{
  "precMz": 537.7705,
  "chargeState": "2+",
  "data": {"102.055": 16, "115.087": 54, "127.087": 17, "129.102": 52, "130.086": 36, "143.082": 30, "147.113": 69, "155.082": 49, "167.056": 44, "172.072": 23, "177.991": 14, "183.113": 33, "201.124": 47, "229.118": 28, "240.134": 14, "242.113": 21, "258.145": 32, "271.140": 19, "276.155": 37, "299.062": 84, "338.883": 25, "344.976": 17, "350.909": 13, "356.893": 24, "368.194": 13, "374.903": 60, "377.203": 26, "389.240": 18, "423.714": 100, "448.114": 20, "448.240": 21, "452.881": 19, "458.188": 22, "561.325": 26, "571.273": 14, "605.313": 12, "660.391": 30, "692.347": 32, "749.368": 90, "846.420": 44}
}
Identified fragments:
- y1 +K, 147.113
- y2 +Q[+0.9840], 276.155
- y3 +L, 389.240
- y5 +SE, 605.313
- y6 +S, 692.347
- y7 +G, 749.368
- y8 +P, 846.420
- y8++, 423.714
- b2 +LD, 229.118
- y1-H2O, 129.102
- y1-NH3, 130.086
- y2-H2O, 258.145
- a2, 201.124
- internal PGS, 242.113
- internal PGSSE, 458.188
- internal PGSSEL, 571.273
- Imm-E, 102.055
Peptide candidates:
1. LDPGSSELQ[+0.9840]K [0.99]
Modifications: deamidation on Q9; Elemental formula: C45H75N11O19; Monoisotopic mass: 1073.5241 Da; Explained intensity: 50%; Cleavages seen: 7 of 9; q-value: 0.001; Observed mass: 1073.526 Da; Order not fixed by the main ion series: L1-D2, S6-E7

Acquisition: Organism: Rattus norvegicus. Recorded for this sample: method: nanoLC-MS/MS, data-dependent acquisition, label-free. The protease here was trypsin.